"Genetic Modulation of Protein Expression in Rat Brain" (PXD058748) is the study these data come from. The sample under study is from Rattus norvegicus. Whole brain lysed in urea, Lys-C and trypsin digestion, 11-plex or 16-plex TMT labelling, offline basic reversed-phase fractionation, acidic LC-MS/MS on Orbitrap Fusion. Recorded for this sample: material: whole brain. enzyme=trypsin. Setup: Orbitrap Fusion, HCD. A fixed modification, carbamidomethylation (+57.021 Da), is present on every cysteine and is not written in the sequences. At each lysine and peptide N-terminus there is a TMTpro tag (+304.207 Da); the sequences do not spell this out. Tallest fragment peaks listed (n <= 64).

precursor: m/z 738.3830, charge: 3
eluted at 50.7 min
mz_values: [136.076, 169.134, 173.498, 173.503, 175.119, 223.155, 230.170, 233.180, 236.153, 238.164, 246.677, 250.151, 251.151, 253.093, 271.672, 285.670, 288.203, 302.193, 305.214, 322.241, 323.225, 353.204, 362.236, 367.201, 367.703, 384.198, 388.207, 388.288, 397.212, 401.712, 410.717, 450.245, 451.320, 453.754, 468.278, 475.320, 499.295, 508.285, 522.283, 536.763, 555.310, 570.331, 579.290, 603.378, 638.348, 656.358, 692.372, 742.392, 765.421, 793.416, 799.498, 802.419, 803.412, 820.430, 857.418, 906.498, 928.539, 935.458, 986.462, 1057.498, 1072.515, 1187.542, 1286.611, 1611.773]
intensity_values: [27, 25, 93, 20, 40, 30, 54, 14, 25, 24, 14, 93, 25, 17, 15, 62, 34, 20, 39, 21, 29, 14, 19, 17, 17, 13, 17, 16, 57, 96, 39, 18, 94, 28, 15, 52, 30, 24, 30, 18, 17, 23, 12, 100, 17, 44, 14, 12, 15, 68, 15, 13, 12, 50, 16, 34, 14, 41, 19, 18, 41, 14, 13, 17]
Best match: YSTHLHLAEDCMK
P(correct): 99%
Competing matches: none in contention
Mods: only the fixed ones
Elemental formula: C84[13C]14H155N21[15N]4O28S2
Error: +0.3 ppm
Explained intensity: 29%
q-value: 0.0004
Stretches of unproven order: C11-M12
Peak identities: 451.320 [y_1], 793.416 [b_4], 397.212 [b_4++], 656.358 [b_3], 305.214 [tag ion], 906.498 [b_5], 522.283 [b_6++], 453.754 [b_5++], 136.076 [immonium Y], 986.462 [y_5], 1057.498 [y_6], 638.348 [b_3-H2O], 388.207 [b_4-H2O++], 555.310 [b_2], 857.418 [y_4], 468.278 [b_1], 765.421 [a_4], 742.392 [y_3]